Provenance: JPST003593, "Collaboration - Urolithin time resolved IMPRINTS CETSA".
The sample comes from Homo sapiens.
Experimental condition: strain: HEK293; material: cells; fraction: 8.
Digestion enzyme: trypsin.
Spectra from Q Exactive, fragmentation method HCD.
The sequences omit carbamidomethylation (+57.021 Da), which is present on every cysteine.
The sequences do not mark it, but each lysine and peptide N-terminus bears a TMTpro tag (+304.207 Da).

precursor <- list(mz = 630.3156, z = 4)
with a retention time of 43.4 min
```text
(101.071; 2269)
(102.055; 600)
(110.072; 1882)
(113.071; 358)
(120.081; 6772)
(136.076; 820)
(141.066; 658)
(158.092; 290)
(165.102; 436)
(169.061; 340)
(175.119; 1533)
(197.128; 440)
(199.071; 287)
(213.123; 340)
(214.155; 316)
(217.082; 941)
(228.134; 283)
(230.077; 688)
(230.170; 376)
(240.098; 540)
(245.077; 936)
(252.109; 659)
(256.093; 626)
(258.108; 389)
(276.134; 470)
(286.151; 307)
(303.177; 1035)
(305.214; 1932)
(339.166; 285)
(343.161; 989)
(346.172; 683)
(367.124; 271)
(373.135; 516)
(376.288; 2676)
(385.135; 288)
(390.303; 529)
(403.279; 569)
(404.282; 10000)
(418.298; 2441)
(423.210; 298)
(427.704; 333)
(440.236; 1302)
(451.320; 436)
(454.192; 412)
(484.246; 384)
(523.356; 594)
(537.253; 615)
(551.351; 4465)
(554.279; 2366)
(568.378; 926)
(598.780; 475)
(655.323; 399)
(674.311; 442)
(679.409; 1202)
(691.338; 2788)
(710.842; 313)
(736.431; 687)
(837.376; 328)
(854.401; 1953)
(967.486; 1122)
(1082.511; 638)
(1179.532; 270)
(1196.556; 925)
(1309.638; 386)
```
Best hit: VFQGTDEQLNDLYHNHQR (confidence 99%)
Modified residues: only the fixed ones
Formula: C103[13C]7H165N31[15N]2O35
Precursor error: +0.5 ppm
Explained intensity: 86%
Cleavages seen: 14 of 17
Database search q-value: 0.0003
Source protein: DNA repair protein RAD50 (RAD50, Q92878)
Protein positions: 296-313
Taxon: Homo sapiens
Order not shown by the fragments: T5-Q8
Assigned peaks:
101.071 immonium Q
102.055 immonium E
110.072 immonium H
120.081 immonium F
136.076 immonium Y
158.092 y1-NH3
175.119 y1
199.071 internal TD-H2O
217.082 internal TD
228.134 internal LN
230.077 internal ND
240.098 internal EQ-H2O
245.077 internal DE
252.109 internal HN
258.108 internal EQ
276.134 internal FQ
286.151 y2-NH3
303.177 y2
305.214 whole tag
343.161 internal LND
346.172 y5++
373.135 internal DEQ
376.288 a1
404.282 b1
423.210 y3-NH3
427.704 y6++
440.236 y3
484.246 y7++
523.356 a2
537.253 y4-NH3
551.351 b2
554.279 y4
598.780 y9++
655.323 y10++
674.311 y5-NH3
679.409 b3
691.338 y5
710.842 y11-NH3++
736.431 b4
837.376 y6-NH3
854.401 y6
967.486 y7
1082.511 y8
1179.532 y9-NH3
1196.556 y9
1309.638 y10